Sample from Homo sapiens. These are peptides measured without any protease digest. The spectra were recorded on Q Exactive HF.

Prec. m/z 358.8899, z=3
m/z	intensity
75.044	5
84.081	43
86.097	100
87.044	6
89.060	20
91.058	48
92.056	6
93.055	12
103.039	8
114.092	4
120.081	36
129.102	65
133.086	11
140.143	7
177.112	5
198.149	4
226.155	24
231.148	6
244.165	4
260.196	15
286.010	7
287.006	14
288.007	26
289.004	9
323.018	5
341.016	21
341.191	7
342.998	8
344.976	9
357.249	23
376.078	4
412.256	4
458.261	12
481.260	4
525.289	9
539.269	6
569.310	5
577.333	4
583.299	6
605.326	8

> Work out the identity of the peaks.
ion	m/z
immonium K-NH3	84.081
immonium L/I	86.097
y1-H2O	114.092
immonium F	120.081
y2	260.196
y3	357.249
b4	458.261
a5	577.333
b5	605.326

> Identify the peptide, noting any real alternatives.
KLTDFLPKL (prob. 0.99)

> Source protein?
Ubiquitin carboxyl-terminal hydrolase 25 (USP25, Q9UHP3), residues 1004 to 1012.

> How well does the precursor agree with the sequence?
By calculation the m/z is 358.8901, which means an error of -0.6 ppm.